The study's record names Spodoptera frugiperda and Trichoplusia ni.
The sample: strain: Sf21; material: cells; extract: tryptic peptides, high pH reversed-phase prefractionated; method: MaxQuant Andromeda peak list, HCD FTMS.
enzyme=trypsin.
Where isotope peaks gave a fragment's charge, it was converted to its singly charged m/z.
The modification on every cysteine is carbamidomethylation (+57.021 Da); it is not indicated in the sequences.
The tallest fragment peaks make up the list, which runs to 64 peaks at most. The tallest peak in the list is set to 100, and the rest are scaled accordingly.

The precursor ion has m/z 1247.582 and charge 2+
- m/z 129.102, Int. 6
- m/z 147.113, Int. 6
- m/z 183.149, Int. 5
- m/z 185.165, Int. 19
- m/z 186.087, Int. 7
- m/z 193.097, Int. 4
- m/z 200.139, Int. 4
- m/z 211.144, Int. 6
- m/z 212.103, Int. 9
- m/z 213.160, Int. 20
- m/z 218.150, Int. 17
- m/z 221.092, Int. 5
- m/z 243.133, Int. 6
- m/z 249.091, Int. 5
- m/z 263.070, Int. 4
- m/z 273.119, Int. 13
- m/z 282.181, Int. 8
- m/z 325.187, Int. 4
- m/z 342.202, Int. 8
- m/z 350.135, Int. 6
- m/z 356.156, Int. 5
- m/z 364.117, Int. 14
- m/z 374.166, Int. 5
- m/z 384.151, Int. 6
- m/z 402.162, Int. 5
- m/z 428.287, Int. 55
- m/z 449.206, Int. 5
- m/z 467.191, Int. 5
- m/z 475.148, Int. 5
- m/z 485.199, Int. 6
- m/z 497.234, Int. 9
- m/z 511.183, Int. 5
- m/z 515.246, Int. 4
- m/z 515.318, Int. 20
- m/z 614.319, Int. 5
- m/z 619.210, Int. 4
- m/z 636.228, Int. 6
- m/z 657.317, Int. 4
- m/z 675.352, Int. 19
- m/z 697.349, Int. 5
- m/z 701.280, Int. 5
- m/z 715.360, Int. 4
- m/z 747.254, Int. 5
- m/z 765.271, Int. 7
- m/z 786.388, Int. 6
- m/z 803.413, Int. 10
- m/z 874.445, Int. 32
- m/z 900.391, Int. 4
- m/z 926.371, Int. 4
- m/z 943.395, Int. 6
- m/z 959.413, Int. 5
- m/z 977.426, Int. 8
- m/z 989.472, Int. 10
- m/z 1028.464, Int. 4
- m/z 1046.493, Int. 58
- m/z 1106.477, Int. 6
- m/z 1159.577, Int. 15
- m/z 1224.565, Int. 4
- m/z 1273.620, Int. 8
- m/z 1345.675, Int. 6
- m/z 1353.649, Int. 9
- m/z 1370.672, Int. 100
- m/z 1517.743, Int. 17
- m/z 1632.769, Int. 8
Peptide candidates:
1) VLESGQTM[Oxidation]DFPNIGDAQCSPLAK - 99%
Mods: oxidation on M8; Share of listed intensity explained: 84%; Cleavages seen: 18 of 22; From protein: NFU1 iron-sulfur cluster scaffold homolog, mitochondrial (LOC126910678, A0A2H1W6S2); Protein's organism: Spodoptera frugiperda; Measured neutral mass: 2493.149 Da; Residues the ladder does not order: V1-L2, S4-Q6, P20-L21
Marked peaks:
mz,ion
129.10,y1-H2O
147.11,y1
183.15,internal PL-CO
185.17,a2
186.09,internal GQ
200.14,y2-H2O
211.14,internal PL
212.10,internal PN
213.16,b2
218.15,y2
243.13,internal LE
249.09,internal TM[Oxidation]
263.07,internal M[Oxidation]D
273.12,internal SGQ
282.18,internal PLA
325.19,internal PNI
342.20,b3
364.12,internal TM[Oxidation]D
374.17,internal SGQT
402.16,internal ESGQ
428.29,y4
497.23,internal PNIGD
511.18,internal TM[Oxidation]DF
515.32,y5
614.32,b6
675.35,y6
697.35,b7-H2O
715.36,b7
786.39,y7-NH3
803.41,y7
874.45,y8
959.41,b9-H2O
977.43,b9
989.47,y9
1046.49,y10
1106.48,b10-H2O
1159.58,y11
1273.62,y12
1353.65,y13-NH3
1370.67,y13
1517.74,y14
1632.77,y15